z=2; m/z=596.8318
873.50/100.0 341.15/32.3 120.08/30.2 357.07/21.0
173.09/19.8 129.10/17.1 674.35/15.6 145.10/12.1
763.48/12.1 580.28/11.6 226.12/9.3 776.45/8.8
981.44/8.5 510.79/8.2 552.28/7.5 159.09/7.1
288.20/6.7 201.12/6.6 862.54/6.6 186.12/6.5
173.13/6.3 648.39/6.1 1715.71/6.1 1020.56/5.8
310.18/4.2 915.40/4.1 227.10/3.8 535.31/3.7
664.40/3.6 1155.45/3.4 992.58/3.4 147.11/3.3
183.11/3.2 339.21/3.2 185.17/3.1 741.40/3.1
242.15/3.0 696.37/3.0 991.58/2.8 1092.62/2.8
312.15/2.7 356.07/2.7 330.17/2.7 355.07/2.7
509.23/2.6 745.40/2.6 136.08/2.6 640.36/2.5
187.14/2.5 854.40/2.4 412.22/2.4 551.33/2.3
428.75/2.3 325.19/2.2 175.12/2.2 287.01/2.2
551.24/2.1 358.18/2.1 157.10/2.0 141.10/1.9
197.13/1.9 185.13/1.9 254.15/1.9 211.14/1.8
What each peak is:
147.11,y_1
535.31,y_5
648.39,y_6
776.45,y_7
873.50,y_8
1020.56,y_9
510.79,y_9^2+
173.09,b_2
745.40,b_7
129.10,y_1-H2O
145.10,a_2
173.13,int LS-CO
183.11,int LS-H2O
201.12,int LS
226.12,int PQ
242.15,int QL
339.21,int PQL
640.36,int PQLSTL
120.08,imm(F)
Proposed peptide: TAFPQLSTLSK
Chance of being right: 99%
Monoisotopic mass: 1191.6499 Da | Precursor error: -0.7 ppm | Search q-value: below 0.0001 | Observed mass: 1191.649 Da | Residues whose order the peaks leave open: T1-A2, T8-S10

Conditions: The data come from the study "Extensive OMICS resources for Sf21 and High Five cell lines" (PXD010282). Species in the dataset: Spodoptera frugiperda and Trichoplusia ni. Conditions of this sample: strain: High Five; material: cells; extract: tryptic peptides, high pH reversed-phase prefractionated; method: MaxQuant Andromeda peak list, HCD FTMS. The digesting enzyme was trypsin. The software merged each recognised isotope cluster into one peak at charge 1.